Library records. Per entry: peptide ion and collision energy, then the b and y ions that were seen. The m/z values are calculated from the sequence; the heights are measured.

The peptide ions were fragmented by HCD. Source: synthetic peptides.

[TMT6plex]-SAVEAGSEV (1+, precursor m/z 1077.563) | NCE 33
317.202 24 b1
388.239 55 b2
487.308 61 b3
616.350 100 b4
687.387 51 b5
744.409 30 b6
831.441 24 b7
960.484 33 b8

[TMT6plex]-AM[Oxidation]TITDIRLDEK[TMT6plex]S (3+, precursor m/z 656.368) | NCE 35
301.207 3 b1
463.308 3 y2
488.785 1 y6²⁺
545.327 100 y7²⁺
549.290 1 b3
574.321 1 b8²⁺
592.350 7 y3
662.374 1 b4
688.376 2 b10²⁺
707.377 3 y4
709.906 5 y10²⁺
760.430 1 y11²⁺
820.461 4 y5
878.449 10 b6

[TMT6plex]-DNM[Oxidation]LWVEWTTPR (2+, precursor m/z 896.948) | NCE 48
175.119 48 y1
272.172 72 y2
345.197 100 b1
373.219 20 y3
395.198 4 y6²⁺
459.240 89 b2
474.267 10 y4
606.275 17 b3
660.346 27 y5
719.360 15 b4
789.389 4 y6
888.457 5 y7
905.439 3 b5
1074.537 4 y8
1187.621 2 y9

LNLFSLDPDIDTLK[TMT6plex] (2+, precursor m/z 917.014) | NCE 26
228.134 26 b2
341.218 28 b3
376.276 14 y1
488.287 7 b4
489.360 4 y2
515.803 6 y7²⁺
573.316 1 y8²⁺
575.319 6 b5
590.407 11 y3
688.403 5 b6
705.434 16 y4
746.908 3 y11²⁺
803.430 16 b7
818.518 7 y5
933.545 4 y6
1030.598 100 y7
1128.594 2 b10
1145.625 41 y8
1258.709 14 y9
1345.741 23 y10
1492.810 6 y11
1605.894 1 y12

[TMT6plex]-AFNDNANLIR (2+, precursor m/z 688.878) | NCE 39
175.119 100 y1
288.203 11 y2
301.207 56 b1
401.287 11 y3
448.276 27 b2
515.330 6 y4
562.319 23 b3
586.367 11 y5
677.346 79 b4
700.410 97 y6
791.389 32 b5
815.437 11 y7
862.426 33 b6
929.480 15 y8
976.469 53 b7
1076.548 25 y9
1089.553 19 b8

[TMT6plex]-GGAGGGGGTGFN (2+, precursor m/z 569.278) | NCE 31
133.061 57 y1
280.129 25 y2
337.151 5 y3
415.250 9 b3
438.198 3 y4
472.272 7 b4
529.293 12 b5
586.315 22 b6
643.336 23 b7
700.358 30 b8
801.405 34 b9
858.427 100 b10
1005.495 17 b11